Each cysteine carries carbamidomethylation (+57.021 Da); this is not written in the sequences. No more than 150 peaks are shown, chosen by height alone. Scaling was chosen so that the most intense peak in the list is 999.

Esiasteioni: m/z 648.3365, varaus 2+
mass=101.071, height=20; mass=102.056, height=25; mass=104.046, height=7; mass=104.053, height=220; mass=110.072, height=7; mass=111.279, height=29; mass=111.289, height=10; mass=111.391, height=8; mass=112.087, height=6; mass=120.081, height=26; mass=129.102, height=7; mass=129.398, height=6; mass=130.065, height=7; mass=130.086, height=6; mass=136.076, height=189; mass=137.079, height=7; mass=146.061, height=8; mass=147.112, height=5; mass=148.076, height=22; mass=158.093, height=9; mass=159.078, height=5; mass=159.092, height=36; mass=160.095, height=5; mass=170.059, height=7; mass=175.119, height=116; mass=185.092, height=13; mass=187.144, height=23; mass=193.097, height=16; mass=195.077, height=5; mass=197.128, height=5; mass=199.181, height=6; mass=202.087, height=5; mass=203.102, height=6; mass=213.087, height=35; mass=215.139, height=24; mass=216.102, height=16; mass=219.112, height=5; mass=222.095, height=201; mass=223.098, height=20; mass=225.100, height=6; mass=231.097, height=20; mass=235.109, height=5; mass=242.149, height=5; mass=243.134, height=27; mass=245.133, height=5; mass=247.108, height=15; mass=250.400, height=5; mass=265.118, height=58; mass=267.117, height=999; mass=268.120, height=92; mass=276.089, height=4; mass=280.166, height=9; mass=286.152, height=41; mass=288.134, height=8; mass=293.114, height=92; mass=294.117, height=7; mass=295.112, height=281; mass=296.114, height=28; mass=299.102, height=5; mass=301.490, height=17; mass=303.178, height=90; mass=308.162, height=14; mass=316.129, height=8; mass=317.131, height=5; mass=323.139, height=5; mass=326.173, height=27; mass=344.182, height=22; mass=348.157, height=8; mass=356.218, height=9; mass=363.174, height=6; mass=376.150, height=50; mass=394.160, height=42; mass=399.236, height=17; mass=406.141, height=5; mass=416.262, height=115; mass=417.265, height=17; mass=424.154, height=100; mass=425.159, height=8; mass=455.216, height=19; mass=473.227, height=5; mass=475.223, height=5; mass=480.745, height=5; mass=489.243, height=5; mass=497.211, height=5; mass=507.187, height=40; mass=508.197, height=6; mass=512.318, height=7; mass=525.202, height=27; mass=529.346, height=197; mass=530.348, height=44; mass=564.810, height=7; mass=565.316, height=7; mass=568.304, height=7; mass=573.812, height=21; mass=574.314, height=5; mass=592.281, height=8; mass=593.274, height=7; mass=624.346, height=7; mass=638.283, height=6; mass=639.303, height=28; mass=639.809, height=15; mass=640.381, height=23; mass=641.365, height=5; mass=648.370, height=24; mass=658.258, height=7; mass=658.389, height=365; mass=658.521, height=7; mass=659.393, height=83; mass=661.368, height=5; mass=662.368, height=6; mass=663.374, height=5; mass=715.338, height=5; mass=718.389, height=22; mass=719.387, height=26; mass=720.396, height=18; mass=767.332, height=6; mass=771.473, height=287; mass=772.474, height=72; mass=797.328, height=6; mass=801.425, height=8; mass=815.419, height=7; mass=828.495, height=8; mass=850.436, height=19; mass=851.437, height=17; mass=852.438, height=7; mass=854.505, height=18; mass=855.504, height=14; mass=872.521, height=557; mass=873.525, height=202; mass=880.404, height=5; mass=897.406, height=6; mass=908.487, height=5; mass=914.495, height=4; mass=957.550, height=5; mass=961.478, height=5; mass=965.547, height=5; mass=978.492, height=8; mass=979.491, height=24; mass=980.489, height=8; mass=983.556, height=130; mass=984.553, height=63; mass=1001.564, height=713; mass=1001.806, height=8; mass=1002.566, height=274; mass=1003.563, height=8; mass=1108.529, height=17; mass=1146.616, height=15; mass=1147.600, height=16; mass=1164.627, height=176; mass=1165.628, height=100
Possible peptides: {"MYETLELLQR": 0.99}
Chemical formula: C57H94N14O18S; Explained intensity: 86%; Bond coverage: 9 of 9; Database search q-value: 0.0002; Precursor neutral mass: 1294.658 Da
Explained peaks: 101.071: imm. Q; 102.056: imm. E; 104.053: imm. M; 112.087: imm. R-NH3; 136.076: imm. Y; 137.079: imm. Y isotope; 158.093: y(1)-NH3+; 175.119: y(1)+; 187.144: int. TL-CO; 197.128: int. TL-H2O; 203.102: int. ET-CO; 213.087: int. ET-H2O; 215.139: int. TL; 231.097: int. ET; 242.149: int. LQ; 243.134: int. LE; 265.118: int. YE-CO; 267.117: a(2)+; 268.120: a(2)+ isotope; 286.152: y(2)-NH3+; 293.114: int. YE; 294.117: int. YE isotope; 295.112: b(2)+; 296.114: b(2)+ isotope; 303.178: y(2)+; 326.173: int. ETL-H2O; 344.182: int. ETL; 356.218: int. LEL; 376.150: int. YET-H2O; 394.160: int. YET; 399.236: y(3)-NH3+; 406.141: b(3)-H2O+; 416.262: y(3)+; 417.265: y(3)+ isotope; 424.154: b(3)+; 425.159: b(3)+ isotope; 473.227: int. ETLE; 497.211: a(4)+; 507.187: b(4)-H2O+; 512.318: y(4)-NH3+; 525.202: b(4)+; 529.346: y(4)+; 530.348: y(4)+ isotope; 573.812: y(9)-H2O++; 574.314: y(9)-H2O++ isotope; 638.283: b(5)+; 640.381: y(5)-H2O+; 641.365: y(5)-NH3+; 658.389: y(5)+; 659.393: y(5)+ isotope; 767.332: b(6)+; 771.473: y(6)+; 772.474: y(6)+ isotope; 854.505: y(7)-H2O+; 855.504: y(7)-H2O+ isotope; 872.521: y(7)+; 873.525: y(7)+ isotope; 983.556: y(8)-H2O+; 984.553: y(8)-H2O+ isotope; 1001.564: y(8)+; 1002.566: y(8)+ isotope; 1003.563: y(8)+ 2nd isotope; 1146.616: y(9)-H2O+; 1147.600: y(9)-NH3+; 1164.627: y(9)+; 1165.628: y(9)+ isotope

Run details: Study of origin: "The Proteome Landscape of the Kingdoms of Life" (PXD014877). Experimental condition: organism: Gallus gallus; fraction: high-pH fraction 7. Proteins were proteolysed with trypsin. The instrument was Q Exactive, and the fragmentation method was HCD.